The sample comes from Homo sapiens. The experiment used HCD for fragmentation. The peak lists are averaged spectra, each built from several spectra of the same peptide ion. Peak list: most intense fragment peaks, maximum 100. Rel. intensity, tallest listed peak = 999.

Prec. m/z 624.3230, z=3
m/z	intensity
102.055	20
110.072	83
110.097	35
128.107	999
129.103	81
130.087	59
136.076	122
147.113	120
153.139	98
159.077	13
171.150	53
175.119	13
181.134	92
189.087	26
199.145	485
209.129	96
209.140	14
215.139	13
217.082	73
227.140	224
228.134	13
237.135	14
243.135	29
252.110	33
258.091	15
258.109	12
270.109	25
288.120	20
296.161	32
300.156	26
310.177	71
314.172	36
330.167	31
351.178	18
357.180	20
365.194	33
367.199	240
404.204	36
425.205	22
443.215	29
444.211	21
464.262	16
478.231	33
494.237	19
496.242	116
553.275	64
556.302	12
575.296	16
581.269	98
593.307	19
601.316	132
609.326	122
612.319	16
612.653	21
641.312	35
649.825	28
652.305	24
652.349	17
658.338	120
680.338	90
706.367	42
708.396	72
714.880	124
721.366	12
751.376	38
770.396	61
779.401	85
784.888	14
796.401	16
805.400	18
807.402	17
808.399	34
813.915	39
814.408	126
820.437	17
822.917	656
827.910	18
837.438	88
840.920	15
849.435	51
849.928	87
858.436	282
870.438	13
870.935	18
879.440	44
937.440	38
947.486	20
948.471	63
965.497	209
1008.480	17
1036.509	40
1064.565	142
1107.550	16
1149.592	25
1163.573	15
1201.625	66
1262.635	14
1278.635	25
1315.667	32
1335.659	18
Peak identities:
m/z 128.107: a1
m/z 822.917: y14++
m/z 199.145: a2
m/z 858.436: y15++
m/z 367.199: y3
m/z 227.140: b2
m/z 965.497: y8
m/z 1064.565: y9
m/z 601.316: y10++
m/z 814.408: y14-NH3++
m/z 714.880: y12++
m/z 609.326: y5
m/z 136.076: imm(Y)
m/z 147.113: y1
m/z 658.338: y11++
m/z 496.242: y4
m/z 209.129: b2-H2O
m/z 837.438: y7
m/z 849.928: y15-NH3++
m/z 779.401: y13++
m/z 110.072: imm(H)
m/z 129.103: y1-H2O
m/z 217.082: SE internal
m/z 708.396: y6
m/z 310.177: y2
m/z 1201.625: y10
m/z 948.471: y8-NH3
m/z 770.396: y13-H2O++
m/z 130.087: y1-NH3
m/z 849.435: y15-H2O++
m/z 706.367: y12-NH3++
m/z 813.915: y14-H2O++
m/z 404.204: b7++
m/z 314.172: b3
m/z 252.110: NH internal
m/z 478.231: y4-H2O
m/z 365.194: LNH internal
m/z 1315.667: y11
m/z 296.161: b3-H2O
m/z 330.167: SEL internal
m/z 443.215: b4
m/z 243.135: EL internal
m/z 649.825: y11-NH3++
m/z 300.156: LEG internal
m/z 189.087: SE-CO internal
m/z 270.109: ASE-H2O internal
m/z 425.205: b4-H2O
m/z 444.211: SELN internal
m/z 947.486: y8-H2O
m/z 288.120: ASE internal
m/z 357.180: ELN internal
m/z 102.055: imm(E)
m/z 494.237: ELNH internal
m/z 351.178: NHV internal
m/z 807.402: b7
m/z 464.262: LNHV internal
m/z 1163.573: b10
m/z 209.140: HV-CO internal
m/z 237.135: HV internal
m/z 1262.635: b11
m/z 159.077: AS internal
m/z 228.134: LN internal
m/z 215.139: EL-CO internal
m/z 258.109: QE internal
m/z 556.302: b5
Best candidate: [Acetyl]-LASELNHVQEVLEGYK - 99%
Formula: C83H131N21O28; Theoretical neutral mass: 1869.9472 Da; Backbone bonds with an ion: 15 of 15; Residues the ladder does not order: none